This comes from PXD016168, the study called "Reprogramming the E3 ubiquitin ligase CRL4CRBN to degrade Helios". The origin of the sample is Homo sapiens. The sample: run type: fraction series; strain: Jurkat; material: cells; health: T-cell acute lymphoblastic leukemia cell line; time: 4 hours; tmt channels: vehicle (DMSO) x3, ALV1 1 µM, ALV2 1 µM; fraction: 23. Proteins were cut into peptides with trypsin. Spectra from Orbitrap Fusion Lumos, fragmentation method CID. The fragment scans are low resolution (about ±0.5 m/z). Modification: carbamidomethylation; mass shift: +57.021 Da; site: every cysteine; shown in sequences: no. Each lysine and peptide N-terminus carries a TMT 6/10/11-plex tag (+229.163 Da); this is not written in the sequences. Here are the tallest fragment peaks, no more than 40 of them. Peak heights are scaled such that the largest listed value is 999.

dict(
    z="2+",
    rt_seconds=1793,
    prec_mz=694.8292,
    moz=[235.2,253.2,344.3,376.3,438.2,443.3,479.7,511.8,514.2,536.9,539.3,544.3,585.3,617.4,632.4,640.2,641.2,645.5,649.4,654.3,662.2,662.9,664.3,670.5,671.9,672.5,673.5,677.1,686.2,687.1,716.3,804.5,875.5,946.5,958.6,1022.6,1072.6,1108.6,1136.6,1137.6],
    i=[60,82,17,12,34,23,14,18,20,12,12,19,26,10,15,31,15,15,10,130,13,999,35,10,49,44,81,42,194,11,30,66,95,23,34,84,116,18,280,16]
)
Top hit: NVTEMAM[+15.9949]NPH (secure, 99%)
PTMs: oxidation on M7
Mass error: +0.8 ppm
Share of listed intensity explained: 40%
Peptide ends: one end was not made by the enzyme
Residues the ladder does not order: P9-H10
Annotation: {"y(2)-H2O": 235.2, "y(2)": 253.2, "b(1)": 344.3, "b(2)": 443.3, "y(4)": 514.2, "b(3)": 544.3, "y(5)": 585.3, "b(4)": 673.5, "precursor-H2O^2": 686.2, "y(6)": 716.3, "b(5)": 804.5, "b(6)": 875.5, "y(8)": 946.5, "b(7)": 1022.6, "b(8)": 1136.6, "b(8) isotope": 1137.6}